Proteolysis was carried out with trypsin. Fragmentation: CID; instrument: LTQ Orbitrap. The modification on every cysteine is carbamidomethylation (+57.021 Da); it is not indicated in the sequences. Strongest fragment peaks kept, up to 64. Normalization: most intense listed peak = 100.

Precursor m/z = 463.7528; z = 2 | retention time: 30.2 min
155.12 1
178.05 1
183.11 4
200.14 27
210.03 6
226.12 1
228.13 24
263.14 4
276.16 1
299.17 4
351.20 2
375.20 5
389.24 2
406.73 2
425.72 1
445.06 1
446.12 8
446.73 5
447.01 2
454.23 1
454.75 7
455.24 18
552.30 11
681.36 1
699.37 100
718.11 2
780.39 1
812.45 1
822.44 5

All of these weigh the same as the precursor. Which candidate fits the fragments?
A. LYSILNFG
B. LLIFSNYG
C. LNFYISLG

Option C. The b and y ion matches total 0 for A, 0 for B and 6 for C.

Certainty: highly likely
Ions assigned:
200.14  a2
228.13  b2
276.16  y3
375.20  b3
389.24  y4
454.75  parent-H2O^2
455.24  parent-NH3^2
552.30  y5
681.36  y6-H2O
699.37  y6